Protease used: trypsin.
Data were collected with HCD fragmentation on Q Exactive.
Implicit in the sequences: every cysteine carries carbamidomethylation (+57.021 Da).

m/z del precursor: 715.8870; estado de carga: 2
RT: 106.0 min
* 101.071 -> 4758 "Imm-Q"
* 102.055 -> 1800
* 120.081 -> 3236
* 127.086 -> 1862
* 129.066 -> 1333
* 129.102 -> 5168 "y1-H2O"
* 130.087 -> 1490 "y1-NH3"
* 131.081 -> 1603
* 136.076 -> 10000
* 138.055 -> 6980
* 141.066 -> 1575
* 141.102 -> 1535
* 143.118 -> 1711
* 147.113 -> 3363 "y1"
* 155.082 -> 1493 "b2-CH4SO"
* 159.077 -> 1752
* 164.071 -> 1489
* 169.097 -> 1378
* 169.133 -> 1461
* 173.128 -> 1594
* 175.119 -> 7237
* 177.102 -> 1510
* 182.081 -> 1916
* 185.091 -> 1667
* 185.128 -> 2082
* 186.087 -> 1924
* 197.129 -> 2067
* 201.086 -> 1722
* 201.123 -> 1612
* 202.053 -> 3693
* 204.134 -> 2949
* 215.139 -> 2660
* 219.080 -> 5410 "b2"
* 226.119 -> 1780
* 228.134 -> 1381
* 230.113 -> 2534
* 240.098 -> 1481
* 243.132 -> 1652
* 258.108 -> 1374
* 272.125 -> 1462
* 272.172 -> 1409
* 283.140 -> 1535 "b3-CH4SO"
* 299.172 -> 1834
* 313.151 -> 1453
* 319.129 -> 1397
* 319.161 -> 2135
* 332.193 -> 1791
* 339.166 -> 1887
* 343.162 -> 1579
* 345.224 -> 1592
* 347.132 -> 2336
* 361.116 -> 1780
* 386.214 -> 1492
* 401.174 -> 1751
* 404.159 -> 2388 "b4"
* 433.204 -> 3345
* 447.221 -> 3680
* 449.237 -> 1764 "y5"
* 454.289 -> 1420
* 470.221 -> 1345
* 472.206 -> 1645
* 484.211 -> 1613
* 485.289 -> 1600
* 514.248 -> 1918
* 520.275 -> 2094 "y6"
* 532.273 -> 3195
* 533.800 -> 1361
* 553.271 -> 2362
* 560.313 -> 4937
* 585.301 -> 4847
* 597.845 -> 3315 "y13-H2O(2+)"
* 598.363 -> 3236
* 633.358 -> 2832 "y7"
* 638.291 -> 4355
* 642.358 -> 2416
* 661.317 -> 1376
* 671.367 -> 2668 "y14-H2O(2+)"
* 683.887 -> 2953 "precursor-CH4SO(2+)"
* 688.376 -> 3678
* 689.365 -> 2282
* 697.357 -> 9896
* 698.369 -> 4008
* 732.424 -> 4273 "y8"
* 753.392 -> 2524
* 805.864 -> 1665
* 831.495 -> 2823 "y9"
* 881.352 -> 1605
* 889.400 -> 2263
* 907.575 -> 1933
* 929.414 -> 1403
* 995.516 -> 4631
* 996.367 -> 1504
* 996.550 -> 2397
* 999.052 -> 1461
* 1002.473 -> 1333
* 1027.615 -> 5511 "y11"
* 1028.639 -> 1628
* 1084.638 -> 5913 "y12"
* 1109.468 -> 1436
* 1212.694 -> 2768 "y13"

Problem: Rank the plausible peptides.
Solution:
1) AM(+15.99)QGPVVVLAGGSTK: 99%

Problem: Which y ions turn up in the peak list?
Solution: y1, y5, y6, y7, y8, y9, y11, y12 and y13.